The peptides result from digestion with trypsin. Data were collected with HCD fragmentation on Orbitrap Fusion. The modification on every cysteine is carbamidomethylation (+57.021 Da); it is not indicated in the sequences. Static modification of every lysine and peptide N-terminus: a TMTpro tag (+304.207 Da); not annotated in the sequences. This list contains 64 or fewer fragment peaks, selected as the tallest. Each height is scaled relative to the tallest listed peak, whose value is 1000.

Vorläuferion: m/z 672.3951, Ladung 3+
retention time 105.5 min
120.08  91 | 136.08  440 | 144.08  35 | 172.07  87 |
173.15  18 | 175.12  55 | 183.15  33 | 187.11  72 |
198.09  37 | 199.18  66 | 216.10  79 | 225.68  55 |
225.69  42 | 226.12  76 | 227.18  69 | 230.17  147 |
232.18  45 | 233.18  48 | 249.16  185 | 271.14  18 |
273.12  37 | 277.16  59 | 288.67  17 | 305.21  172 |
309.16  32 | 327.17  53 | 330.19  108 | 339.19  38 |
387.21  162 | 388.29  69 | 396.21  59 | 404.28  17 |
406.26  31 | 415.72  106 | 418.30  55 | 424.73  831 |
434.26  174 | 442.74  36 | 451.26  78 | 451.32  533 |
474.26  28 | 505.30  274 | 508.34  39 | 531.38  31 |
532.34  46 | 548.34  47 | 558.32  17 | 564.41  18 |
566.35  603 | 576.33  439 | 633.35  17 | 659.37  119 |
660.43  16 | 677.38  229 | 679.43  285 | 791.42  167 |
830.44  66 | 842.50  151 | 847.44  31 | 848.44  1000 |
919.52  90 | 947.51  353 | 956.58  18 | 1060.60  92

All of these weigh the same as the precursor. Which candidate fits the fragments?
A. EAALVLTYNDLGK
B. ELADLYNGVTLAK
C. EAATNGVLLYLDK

The answer is EAATNGVLLYLDK, option C.

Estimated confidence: high, 99%
Annotation:
848.44  b6
566.35  y2
451.32  y1
136.08  imm(Y)
576.33  b3
947.51  b7
679.43  y3
505.30  b2
677.38  b4
249.16  internal LY-CO
434.26  b1
305.21  cleaved tag
791.42  b5
842.50  y4
659.37  b4-H2O
1060.60  b8
919.52  a7
172.07  internal NG
216.10  internal TN
227.18  internal LL
199.18  internal LL-CO
830.44  b6-H2O
277.16  internal LY
548.34  a3
198.09  internal TN-H2O
273.12  internal TNG
144.08  internal NG-CO
406.26  a1
271.14  internal NGV
558.32  b3-H2O